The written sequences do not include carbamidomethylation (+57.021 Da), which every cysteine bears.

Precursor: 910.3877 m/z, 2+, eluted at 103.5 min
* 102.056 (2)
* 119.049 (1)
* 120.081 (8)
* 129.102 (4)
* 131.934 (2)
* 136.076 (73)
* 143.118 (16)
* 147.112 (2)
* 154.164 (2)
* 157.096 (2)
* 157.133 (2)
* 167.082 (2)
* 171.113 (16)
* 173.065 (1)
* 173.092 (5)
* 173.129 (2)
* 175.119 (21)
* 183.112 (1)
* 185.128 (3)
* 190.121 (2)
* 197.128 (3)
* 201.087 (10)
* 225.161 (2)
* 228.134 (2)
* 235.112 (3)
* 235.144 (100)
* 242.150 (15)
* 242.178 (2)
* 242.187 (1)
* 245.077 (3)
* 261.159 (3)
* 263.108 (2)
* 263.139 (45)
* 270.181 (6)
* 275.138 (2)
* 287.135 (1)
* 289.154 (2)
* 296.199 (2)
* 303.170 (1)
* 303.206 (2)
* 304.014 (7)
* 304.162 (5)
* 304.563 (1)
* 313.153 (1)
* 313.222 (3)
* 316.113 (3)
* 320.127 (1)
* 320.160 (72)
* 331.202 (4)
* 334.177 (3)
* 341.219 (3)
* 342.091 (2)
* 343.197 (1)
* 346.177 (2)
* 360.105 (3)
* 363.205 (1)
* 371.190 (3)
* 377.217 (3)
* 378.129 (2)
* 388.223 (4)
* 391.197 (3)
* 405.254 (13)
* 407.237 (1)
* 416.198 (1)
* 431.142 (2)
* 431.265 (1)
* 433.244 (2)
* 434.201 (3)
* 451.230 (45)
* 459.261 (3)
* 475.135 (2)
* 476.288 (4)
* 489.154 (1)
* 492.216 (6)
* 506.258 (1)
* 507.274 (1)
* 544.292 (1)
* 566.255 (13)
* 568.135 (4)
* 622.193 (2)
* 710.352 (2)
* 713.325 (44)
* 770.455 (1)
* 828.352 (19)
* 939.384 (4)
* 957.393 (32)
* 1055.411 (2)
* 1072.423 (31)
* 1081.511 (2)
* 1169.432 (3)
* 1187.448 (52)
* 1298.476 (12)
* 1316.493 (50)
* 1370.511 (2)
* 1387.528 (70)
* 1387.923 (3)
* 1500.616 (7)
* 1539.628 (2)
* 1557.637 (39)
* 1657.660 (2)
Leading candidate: YVGLAEDDEDFDFER
Confidence: 99%
Error: +1.3 ppm
Cleavages seen: 13 of 14
Organism: Helicobacter cinaedi
Precursor neutral mass: 1818.761 Da
Order not shown by the fragments: Y1-V2
Fragment matches: a2 = 235.14; imm Y = 136.08; b3 = 320.16; y11 = 1387.53; y9 = 1187.45; y10 = 1316.49; b2 = 263.14; y3 = 451.23; y5 = 713.33; y13 = 1557.64; y7 = 957.39; y8 = 1072.42; y1 = 175.12; y6 = 828.35; internal GL-CO = 143.12; internal GL = 171.11; internal GLA = 242.15; y4 = 566.26; y10-H2O = 1298.48; internal AE = 201.09; imm F = 120.08; y12 = 1500.62; internal VGL = 270.18; y2 = 304.16; internal AE-CO = 173.09; internal VG-CO = 129.10; y7-H2O = 939.38; y3-NH3 = 434.20; internal VGLA = 341.22; internal AED = 316.11; internal LA = 185.13; internal EDD = 360.11; internal ED = 245.08; internal GLAE = 371.19; y9-H2O = 1169.43; internal AEDD = 431.14; b4 = 433.24; y13-H2O = 1539.63; internal LA-CO = 157.13; y11-NH3 = 1370.51; internal EDD-H2O = 342.09; imm E = 102.06; internal VG = 157.10; internal DFD = 378.13; y2-NH3 = 287.14

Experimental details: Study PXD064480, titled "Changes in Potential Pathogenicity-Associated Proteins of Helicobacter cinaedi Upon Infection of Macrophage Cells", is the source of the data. The analysed material came from Helicobacter cinaedi CCUG 18818 = ATCC BAA-847. Sample conditions: strain: ATCC BAA-847. Proteolysis: trypsin. These spectra were measured on Q Exactive HF.